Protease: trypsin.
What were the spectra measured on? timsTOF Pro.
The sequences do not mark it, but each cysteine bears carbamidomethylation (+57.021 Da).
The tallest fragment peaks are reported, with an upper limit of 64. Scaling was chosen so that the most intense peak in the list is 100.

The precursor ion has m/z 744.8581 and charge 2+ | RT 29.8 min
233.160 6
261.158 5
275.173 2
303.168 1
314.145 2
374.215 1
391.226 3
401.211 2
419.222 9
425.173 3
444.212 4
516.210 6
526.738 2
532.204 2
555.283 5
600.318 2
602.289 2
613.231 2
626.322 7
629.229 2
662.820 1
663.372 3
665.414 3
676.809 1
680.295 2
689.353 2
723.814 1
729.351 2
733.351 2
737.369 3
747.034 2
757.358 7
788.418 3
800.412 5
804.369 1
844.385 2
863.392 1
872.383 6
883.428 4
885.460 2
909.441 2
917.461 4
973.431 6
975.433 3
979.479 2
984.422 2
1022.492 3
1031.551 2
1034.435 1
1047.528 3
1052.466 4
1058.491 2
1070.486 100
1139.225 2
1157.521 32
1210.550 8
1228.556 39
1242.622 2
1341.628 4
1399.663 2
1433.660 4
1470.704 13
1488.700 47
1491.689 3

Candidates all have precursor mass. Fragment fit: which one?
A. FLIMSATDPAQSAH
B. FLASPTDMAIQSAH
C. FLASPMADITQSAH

Final answer: B, FLASPTDMAIQSAH. b and y ion matches: 6 for A, 14 for B and 9 for C.

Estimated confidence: secure
Peak assignments:
y3: 314.145
y5: 555.283
y6: 626.322
y7: 757.358
y8: 872.383
y9: 973.431
y10: 1070.486
y11: 1157.521
y12: 1228.556
y13: 1341.628
b2: 261.158
b4: 419.222
b8: 863.392
b10: 1047.528
y4-NH3: 425.173
y10-H2O: 1052.466
y10-H2O++: 526.738
y12-H2O: 1210.550
y13-NH3++: 662.820
b4-H2O: 401.211
a2: 233.160
parent: 1488.700
internal-PTDMA: 516.210